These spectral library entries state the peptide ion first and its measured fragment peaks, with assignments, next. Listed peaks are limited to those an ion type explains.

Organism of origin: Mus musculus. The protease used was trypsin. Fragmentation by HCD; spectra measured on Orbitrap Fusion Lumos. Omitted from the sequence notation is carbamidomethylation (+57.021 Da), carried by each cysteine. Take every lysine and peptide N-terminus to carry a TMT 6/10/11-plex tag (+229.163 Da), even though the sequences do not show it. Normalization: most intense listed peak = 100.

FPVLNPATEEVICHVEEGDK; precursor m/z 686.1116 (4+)
141.102 8 int(PA-CO)
169.097 8 int(PA)
203.103 4 int(TE-CO)
209.140 3 int(HV-CO)
212.103 3 int(NP)
228.134 8 int(LN)
230.170 25 cleaved tag
231.098 9 int(TE)
237.135 5 int(HV)
241.082 3 int(EE-H2O)
252.135 6 int(PAT-H2O)
259.093 3 int(EE)
270.145 4 int(PAT)
298.097 9 int(CH)
349.244 8 a1+
360.141 10 int(TEE)
376.276 34 y1+
377.239 50 b1+
397.166 6 int(CHV)
411.182 4 int(ICH)
459.209 5 int(TEEV)
474.292 9 b2+
491.303 8 y2+
510.250 3 int(VICH)
521.773 10 y7++
528.231 6 int(PATEE)
545.366 18 a3+
548.325 30 y3+
573.360 84 b3+
601.788 12 y8++
627.299 6 int(PATEEV)
658.331 7 y9++
659.357 3 y4-H2O+
677.368 24 y4+
707.865 5 y10++
772.385 5 y11++
772.493 9 a5+
772.887 6 y11++ isotope
788.400 10 y5-H2O+
800.488 100 b5+
806.410 60 y5+
836.906 4 y12++
837.410 5 y12++ isotope
887.430 9 y13++
887.932 11 y13++ isotope
905.478 42 y6+
922.951 4 y14++
971.476 3 y15++
971.977 5 y15++ isotope
1042.537 26 y7+
1202.568 25 y8+
1315.652 10 y9+
How sure: 0.99

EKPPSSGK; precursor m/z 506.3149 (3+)
230.170 83 cleaved tag
331.218 13 a1+
352.711 7 y5++
358.739 34 b2++
359.213 17 b1+
376.275 18 y1+
401.237 20 y6++
407.266 17 b3++
433.297 13 y2+
499.308 7 b5++
520.329 10 y3+
579.866 26 y7++
607.361 17 y4+
688.476 8 a2+
704.414 45 y5+
716.471 17 b2+
801.466 100 y6+
How sure: 0.99

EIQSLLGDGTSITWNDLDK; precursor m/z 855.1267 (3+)
159.092 21 imm. W
173.056 4 int(GD)
215.139 4 int(IT)
230.077 4 int(ND)
230.170 35 cleaved tag
260.139 10 int(TW-CO)
284.160 4 int(TSI-H2O)
286.140 5 int(LGD)
288.134 7 int(TW)
302.171 5 int(TSI)
331.218 5 a1+
343.162 4 int(NDL)
359.213 18 b1+
376.276 65 y1+
444.302 5 a2+
472.297 21 b2+
491.303 44 y2+
600.356 35 b3+
604.387 39 y3+
659.393 6 a4+
669.377 26 b4-H2O+
687.387 74 b4+
719.414 35 y4+
772.477 18 a5+
782.461 21 b5-H2O+
800.471 100 b5+
816.431 11 y5-NH3+
833.456 54 y5+
885.561 5 a6+
913.555 59 b6+
970.577 20 b7+
1002.510 6 y6-NH3+
1019.535 34 y6+
1085.603 34 b8+
1103.561 5 y7-NH3+
1120.583 38 y7+
1142.625 13 b9+
1215.676 5 a10+
1225.662 4 b10-H2O+
1233.666 5 y8+
1243.672 9 b10+
1312.694 14 b11-H2O+
1313.696 16 b11-H2O+ isotope
1320.699 5 y9+
1321.700 5 y9+ isotope
1330.704 8 b11+
1526.825 4 b13-H2O+
1527.826 5 b13-H2O+ isotope
How sure: 0.99

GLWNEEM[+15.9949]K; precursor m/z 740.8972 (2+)
230.170 20 cleaved tag
259.197 2 a1+
287.192 8 b1+
372.281 10 a2+
376.276 8 y1+
400.276 12 b2+
459.313 7 y2-CH4SO+
558.360 6 a3+
586.355 7 b3+
588.356 5 y3-CH4SO+
672.404 3 a4+
700.394 11 b4+
708.898 100 prec-CH4SO++
717.398 5 y4-CH4SO+
801.446 6 a5+
829.441 10 b5+
831.441 9 y5-CH4SO+
930.488 8 a6+
958.484 11 b6+
1017.520 10 y6-CH4SO+
1041.520 3 b7-CH4SO+
1130.603 3 y7-CH4SO+
How sure: 0.99

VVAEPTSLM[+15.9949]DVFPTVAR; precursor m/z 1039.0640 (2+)
120.081 11 imm. F
175.119 27 y1+
230.170 100 cleaved tag
301.244 49 a1+
329.239 91 b1+
400.312 13 a2+
428.307 60 b2+
471.350 10 a3+
499.345 57 b3+
526.299 14 y5-NH3+
543.325 19 y5+
600.393 24 a4+
628.387 88 b4+
673.367 7 y6-NH3+
690.394 12 y6+
789.462 70 y7+
826.488 9 b6+
895.509 8 b7-H2O+
904.489 11 y8+
913.520 15 b7+
1224.669 15 b10-CH4SO+
1225.672 17 b10-CH4SO+ isotope
1385.743 53 y13-CH4SO+
1585.823 13 y15-CH4SO+
1684.890 9 y16-CH4SO+
How sure: 0.99